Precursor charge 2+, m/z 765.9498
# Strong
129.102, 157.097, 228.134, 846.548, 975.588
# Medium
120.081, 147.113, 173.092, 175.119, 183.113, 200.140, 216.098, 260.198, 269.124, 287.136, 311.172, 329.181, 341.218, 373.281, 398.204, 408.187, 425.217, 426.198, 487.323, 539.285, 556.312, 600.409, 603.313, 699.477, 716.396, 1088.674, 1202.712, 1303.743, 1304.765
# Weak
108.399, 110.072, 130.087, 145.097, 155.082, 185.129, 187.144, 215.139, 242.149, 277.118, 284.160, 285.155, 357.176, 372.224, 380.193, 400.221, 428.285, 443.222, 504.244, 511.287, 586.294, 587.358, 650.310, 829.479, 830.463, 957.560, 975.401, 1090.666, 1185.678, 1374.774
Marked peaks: 120.08: imm F, 129.10: a(2), 130.09: y(1)-NH3, 145.10: int(AT-CO), 147.11: y(1), 155.08: int(AT-H2O), 157.10: b(2), 173.09: int(AT), 200.14: a(3), 216.10: int(TN), 228.13: b(3), 260.20: y(2), 269.12: int(ATN-H2O), 277.12: int(EF), 287.14: int(ATN), 311.17: b(4)-H2O, 329.18: b(4), 341.22: int(INL), 357.18: int(NIE), 373.28: y(3), 400.22: int(ATNI), 425.22: b(5)-H2O, 426.20: b(5)-NH3, 443.22: b(5), 487.32: y(4), 504.24: int(NIEF), 539.29: b(6)-NH3, 556.31: b(6), 600.41: y(5), 699.48: y(6), 846.55: y(7), 975.59: y(8), 1088.67: y(9), 1185.68: y(10)-NH3, 1202.71: y(10), 1303.74: y(11)
Best hit: GVATNIEFVINLLK
Reliability: near certain, 99%
Modified residues: none; Precursor mass error: +2.2 ppm; Intensity explained: 79%; Bonds covered: 12 of 13; Species: Paracoccus denitrificans; Residues the ladder does not order: G1-V2

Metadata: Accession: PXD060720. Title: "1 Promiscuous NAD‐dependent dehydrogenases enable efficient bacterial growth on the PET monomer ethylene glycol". Species of origin: Paracoccus denitrificans SD1. The proteins underwent trypsin digestion. Which instrument and fragmentation? Orbitrap Exploris 480 and HCD.